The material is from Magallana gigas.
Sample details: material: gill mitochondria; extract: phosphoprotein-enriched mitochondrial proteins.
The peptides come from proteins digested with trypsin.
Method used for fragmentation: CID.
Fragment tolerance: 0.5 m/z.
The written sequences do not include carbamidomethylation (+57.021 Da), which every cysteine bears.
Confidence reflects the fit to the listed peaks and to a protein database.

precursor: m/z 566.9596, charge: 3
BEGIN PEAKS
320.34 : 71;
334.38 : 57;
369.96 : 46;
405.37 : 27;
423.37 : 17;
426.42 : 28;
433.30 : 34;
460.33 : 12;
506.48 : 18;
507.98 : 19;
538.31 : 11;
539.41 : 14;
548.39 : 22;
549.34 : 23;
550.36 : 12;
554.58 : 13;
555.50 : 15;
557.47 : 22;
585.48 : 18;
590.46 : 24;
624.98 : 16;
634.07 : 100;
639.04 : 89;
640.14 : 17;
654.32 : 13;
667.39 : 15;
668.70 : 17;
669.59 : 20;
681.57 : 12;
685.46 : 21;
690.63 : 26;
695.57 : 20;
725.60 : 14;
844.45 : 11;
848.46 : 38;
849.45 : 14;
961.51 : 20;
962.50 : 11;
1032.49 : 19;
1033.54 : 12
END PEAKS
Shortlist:
- [Gln->pyro-Glu]-QAHIPHALYFDLYK 0.99
Monoisotopic mass: 1697.8566 Da | Explained intensity: 72% | Source protein: Rhodanese domain-containing protein (A0A8W8I9F3) | Protein positions: 68-81 | Protein's organism: Magallana gigas | Neutral mass: 1697.857 Da
Annotated peaks: [(423.37, "y3"), (538.31, "y4"), (685.46, "y5"), (848.46, "y6"), (961.51, "y7"), (1032.49, "y8"), (585.48, "y9++"), (634.07, "y10++"), (690.63, "y11++"), (320.34, "b3"), (433.30, "b4"), (667.39, "b6"), (334.38, "b6++"), (369.96, "b7++"), (639.04, "b11++"), (695.57, "b12++"), (681.57, "y11-H2O++"), (405.37, "y3-H2O or a4"), (426.42, "b8++ or b11+++"), (507.98, "b9++ or y8-H2O++"), (849.45, "y6 iso1"), (962.50, "y7 iso1"), (1033.54, "y8 iso1")]